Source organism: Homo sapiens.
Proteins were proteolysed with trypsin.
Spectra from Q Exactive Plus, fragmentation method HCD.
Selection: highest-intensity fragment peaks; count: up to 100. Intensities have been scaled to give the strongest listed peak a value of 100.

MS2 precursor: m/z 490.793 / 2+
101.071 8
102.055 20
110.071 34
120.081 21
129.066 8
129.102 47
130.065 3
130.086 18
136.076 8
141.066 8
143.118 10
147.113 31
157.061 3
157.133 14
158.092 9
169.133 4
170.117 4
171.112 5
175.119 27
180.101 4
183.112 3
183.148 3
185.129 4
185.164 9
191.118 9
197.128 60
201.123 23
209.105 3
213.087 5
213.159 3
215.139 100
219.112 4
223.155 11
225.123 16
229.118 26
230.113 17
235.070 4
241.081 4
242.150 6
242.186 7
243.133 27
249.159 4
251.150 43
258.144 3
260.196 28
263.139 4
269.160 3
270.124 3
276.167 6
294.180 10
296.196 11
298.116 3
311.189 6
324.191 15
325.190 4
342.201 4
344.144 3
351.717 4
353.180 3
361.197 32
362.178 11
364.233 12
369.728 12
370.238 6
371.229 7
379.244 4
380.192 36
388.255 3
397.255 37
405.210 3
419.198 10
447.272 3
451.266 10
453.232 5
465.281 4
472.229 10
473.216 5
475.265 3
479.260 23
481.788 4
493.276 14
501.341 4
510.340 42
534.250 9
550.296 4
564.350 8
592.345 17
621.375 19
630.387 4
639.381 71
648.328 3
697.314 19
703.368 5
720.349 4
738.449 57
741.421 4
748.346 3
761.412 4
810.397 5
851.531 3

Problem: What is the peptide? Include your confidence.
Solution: ELVELHLK (prob. 99%)

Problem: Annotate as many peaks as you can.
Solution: a1 = 102.055 | imm H = 110.071 | y1-H2O = 129.102 | y1-NH3 = 130.086 | y1 = 147.113 | int. LV-CO = 185.164 | int. VE-CO = 201.123 | int. LV = 213.159 | a2 = 215.139 | int. LH-CO = 223.155 | b2-H2O = 225.123 | int. VE = 229.118 | y2-H2O = 242.186 | b2 = 243.133 | int. LH = 251.150 | y2 = 260.196 | y5-H2O²⁺ = 311.189 | b3-H2O = 324.191 | b3 = 342.201 | b6²⁺ = 361.197 | int. LHL = 364.233 | y6²⁺ = 369.728 | y3-H2O = 379.244 | int. ELH = 380.192 | y3 = 397.255 | b4-H2O = 453.232 | int. VELH = 479.260 | precursor-H2O²⁺ = 481.788 | int. ELHL = 493.276 | y4 = 510.340 | y5-H2O = 621.375 | y5 = 639.381 | y6 = 738.449 | y7 = 851.531

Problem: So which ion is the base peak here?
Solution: For m/z 215.139, the assignment is a2: the first 2 residues (EL), charge 1+, minus CO.

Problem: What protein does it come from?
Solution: Remodeling and spacing factor 1 (RSF1, Q96T23), residues 66 to 73.

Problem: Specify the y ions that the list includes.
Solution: y1, y2, y3, y4, y5, y6 and y7.